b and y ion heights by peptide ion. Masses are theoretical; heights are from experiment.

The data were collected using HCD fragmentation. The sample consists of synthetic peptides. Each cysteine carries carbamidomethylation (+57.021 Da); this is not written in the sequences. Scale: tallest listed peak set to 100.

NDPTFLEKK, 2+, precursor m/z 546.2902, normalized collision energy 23
(431.755,100.0) <y7 2+>
(862.503,60.0) <y7>
(230.077,36.6) <b2>
(489.269,12.4) <y8 2+>
(275.208,9.3) <y2>
(817.373,5.0) <b7>
(664.403,3.3) <y5>
(765.451,3.3) <y6>
(147.113,3.3) <y1>
(517.334,2.7) <y4>
(404.250,1.8) <y3>
(327.130,1.6) <b3>
(688.330,1.5) <b6>
(575.246,0.9) <b5>
(428.178,0.8) <b4>
(945.468,0.8) <b8>

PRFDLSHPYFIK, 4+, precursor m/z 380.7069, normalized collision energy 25
(334.194,100.0) <y5 2+>
(716.373,46.8) <b6>
(557.277,31.7) <b9 2+>
(667.381,29.7) <y5>
(570.329,27.6) <y4>
(630.812,21.9) <b10 2+>
(258.632,21.7) <b4 2+>
(427.219,21.0) <b7 2+>
(147.113,21.0) <y1>
(516.257,19.3) <b4>
(407.265,15.9) <y3>
(474.922,12.5) <y11 3+>
(254.161,11.7) <b2>
(853.432,9.7) <b7>
(446.240,9.6) <y7 2+>
(629.341,9.3) <b5>
(502.782,8.1) <y8 2+>
(260.197,8.0) <y2>
(285.149,7.9) <b7 3+>
(560.295,5.4) <y9 2+>
(475.746,5.2) <b8 2+>
(402.724,4.7) <y6 2+>
(633.830,2.7) <y10 2+>
(127.584,2.6) <b2 2+>
(401.230,1.9) <b3>
(358.690,1.7) <b6 2+>
(371.854,1.5) <b9 3+>
(687.354,1.4) <b11 2+>
(891.472,1.3) <y7>
(422.889,1.0) <y10 3+>
(804.440,0.8) <y6>
(315.174,0.7) <b5 2+>

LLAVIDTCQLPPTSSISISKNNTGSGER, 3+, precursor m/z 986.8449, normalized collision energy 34
(916.461,100.0) <y18 2+>
(298.213,43.9) <b3>
(227.175,37.0) <b2>
(175.119,18.2) <y1>
(1049.497,13.9) <y10>
(867.935,13.8) <y17 2+>
(397.281,12.7) <b4>
(1831.914,11.4) <y18>
(1249.613,10.4) <y12>
(834.370,9.4) <y8>
(1162.581,5.8) <y11>
(1281.627,4.6) <y24 2+>
(505.237,4.5) <y5>
(819.408,4.5) <y16 2+>
(973.003,4.4) <y19 2+>
(962.465,4.3) <y9>
(1120.104,3.8) <b21 2+>

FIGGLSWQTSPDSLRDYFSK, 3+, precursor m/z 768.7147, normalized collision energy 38
(1227.600,100.0) <y10>
(1415.680,79.9) <y12>
(234.145,69.7) <y2>
(1015.521,67.3) <y8>
(1314.632,65.4) <y11>
(261.160,56.5) <b2>
(147.113,35.5) <y1>
(544.277,29.0) <y4>
(614.304,29.0) <y10 2+>
(375.203,26.9) <b4>
(381.213,24.6) <y3>
(1543.739,21.9) <y13>
(657.820,18.2) <y11 2+>
(318.181,15.6) <b3>
(708.344,14.8) <y12 2+>
(772.373,13.2) <y13 2+>
(508.264,13.1) <y8 2+>
(1130.548,12.4) <y9>
(815.405,11.8) <y6>
(1022.492,11.1) <y18 2+>
(865.413,9.3) <y14 2+>
(928.489,9.2) <y7>
(659.304,8.9) <y5>
(908.929,7.0) <y15 2+>
(1729.818,5.7) <y14>
(575.319,3.4) <b6>
(488.287,3.1) <b5>
(965.471,3.0) <y16 2+>

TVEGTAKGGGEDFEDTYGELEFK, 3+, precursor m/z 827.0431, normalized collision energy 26
(1140.003,100.0) <y21 2+>
(201.123,47.6) <b2>
(722.372,46.4) <y6>
(1101.510,39.4) <y9>
(885.435,34.0) <y7>
(986.483,31.5) <y8>
(294.181,25.6) <y2>
(1102.501,14.2) <b12>
(1075.482,13.4) <y20 2+>
(147.113,12.3) <y1>
(551.754,11.8) <b12 2+>
(987.474,11.0) <b11>
(1230.552,9.4) <y10>
(330.166,7.9) <b3>
(423.224,7.1) <y3>

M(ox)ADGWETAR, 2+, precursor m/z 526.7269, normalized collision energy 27
(834.374,100.0) <y7>
(719.347,67.2) <y6>
(476.246,50.0) <y4>
(219.080,45.6) <b2>
(905.411,27.4) <y8>
(347.204,27.0) <y3>
(662.326,19.2) <y5>
(334.107,17.2) <b3>
(246.156,9.6) <y2>
(391.128,7.0) <b4>
(175.119,6.9) <y1>
(577.208,4.0) <b5>
(706.250,2.7) <b6>
(417.691,1.6) <y7 2+>
(331.666,1.2) <y5 2+>

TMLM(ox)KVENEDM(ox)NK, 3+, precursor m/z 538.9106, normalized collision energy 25
(691.818,100.0) <y11 2+>
(233.095,28.7) <b2>
(635.276,21.4) <y10 2+>
(425.214,11.9) <b7 2+>
(561.758,8.0) <y9 2+>
(757.338,7.9) <y12 2+>
(766.304,5.2) <y6>
(895.346,4.1) <y7>
(523.218,3.8) <y4>
(994.415,3.3) <y8>
(652.261,3.0) <y5>
(408.191,3.0) <y3>
(1122.510,2.4) <y9>
(346.180,2.1) <b3>
(482.236,1.2) <b8 2+>
(720.378,1.2) <b6>
(147.113,1.2) <y1>
(493.215,1.1) <b4>
(261.156,1.0) <y2>
(383.655,0.7) <y6 2+>
(546.757,0.5) <b9 2+>
(963.464,0.5) <b8>
(849.421,0.5) <b7>
(604.270,0.4) <b10 2+>
(360.693,0.4) <b6 2+>
(448.177,0.3) <y7 2+>
(621.310,0.3) <b5>
(131.081,0.1) <y2 2+>

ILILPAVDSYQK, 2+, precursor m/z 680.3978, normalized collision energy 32
(227.175,100.0) <b2>
(907.452,75.3) <y8>
(340.259,60.2) <b3>
(454.230,26.8) <y8 2+>
(1020.536,15.5) <y9>
(1133.620,11.9) <y10>
(525.267,8.4) <y4>
(640.294,6.0) <y5>
(810.399,4.9) <y7>
(739.362,4.8) <y6>
(147.113,4.0) <y1>
(453.344,3.9) <b4>
(510.772,3.8) <y9 2+>
(438.235,2.8) <y3>
(275.171,2.0) <y2>
(1246.704,1.3) <y11>

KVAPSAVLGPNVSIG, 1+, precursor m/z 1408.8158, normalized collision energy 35
(766.482,100.0) <b8>
(653.398,95.8) <b7>
(823.504,53.1) <b9>
(1133.668,33.2) <b12>
(554.330,31.0) <b6>
(586.320,26.5) <y6>
(643.341,23.0) <y7>
(756.425,22.8) <y8>
(1034.599,21.0) <b11>
(299.208,17.3) <b3>
(1110.615,16.4) <y12>
(1220.700,16.1) <b13>
(1333.784,11.4) <b14>
(483.293,10.1) <b5>
(1181.652,7.7) <y13>
(855.493,4.8) <y9>
(228.171,2.5) <b2>
(189.123,1.3) <y2>